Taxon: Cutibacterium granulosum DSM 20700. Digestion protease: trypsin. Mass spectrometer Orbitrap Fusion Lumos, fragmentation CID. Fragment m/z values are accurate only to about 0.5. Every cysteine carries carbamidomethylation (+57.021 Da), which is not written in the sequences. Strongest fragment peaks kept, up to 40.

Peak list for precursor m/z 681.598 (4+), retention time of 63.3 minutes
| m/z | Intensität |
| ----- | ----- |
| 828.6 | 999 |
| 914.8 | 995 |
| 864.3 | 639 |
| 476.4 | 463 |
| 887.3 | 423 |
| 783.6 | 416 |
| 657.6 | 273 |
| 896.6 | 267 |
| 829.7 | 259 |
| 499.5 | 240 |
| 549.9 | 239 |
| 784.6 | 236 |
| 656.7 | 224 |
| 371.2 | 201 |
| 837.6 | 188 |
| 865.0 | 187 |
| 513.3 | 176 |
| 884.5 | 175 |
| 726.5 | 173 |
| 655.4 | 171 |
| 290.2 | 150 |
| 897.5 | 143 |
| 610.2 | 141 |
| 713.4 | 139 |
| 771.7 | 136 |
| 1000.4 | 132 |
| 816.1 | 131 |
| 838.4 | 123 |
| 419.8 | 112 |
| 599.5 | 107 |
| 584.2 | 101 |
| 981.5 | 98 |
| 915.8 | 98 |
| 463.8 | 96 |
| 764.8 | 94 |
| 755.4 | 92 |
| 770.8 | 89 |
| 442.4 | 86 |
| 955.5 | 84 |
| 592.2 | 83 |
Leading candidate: AKEAIAAAGITADDLDVFIPHQAN(+0.98)DR - 70% or AKEAIAAAGITADDLDVFIPHQ(+0.98)ANDR - 25%
Localization is not certain.
Precursor neutral mass: 2722.363 Da
Peak annotations (first sequence): {"y2": 290.2, "y6(2+)": 371.2, "y7(2+)": 419.8, "y8(2+) or y4": 476.4, "b11(2+)": 499.5, "b5": 513.3, "y9(2+)": 549.9, "y10(2+)": 599.5, "y16(3+)": 610.2, "b7": 655.4, "b8": 726.5, "y13(2+)": 770.8, "b9": 783.6, "b9 13C": 784.6, "y14(2+)": 828.6, "y15(2+)": 864.3, "b18(2+)": 887.3, "b10": 896.6, "b10 13C": 897.5, "y16(2+)": 914.8}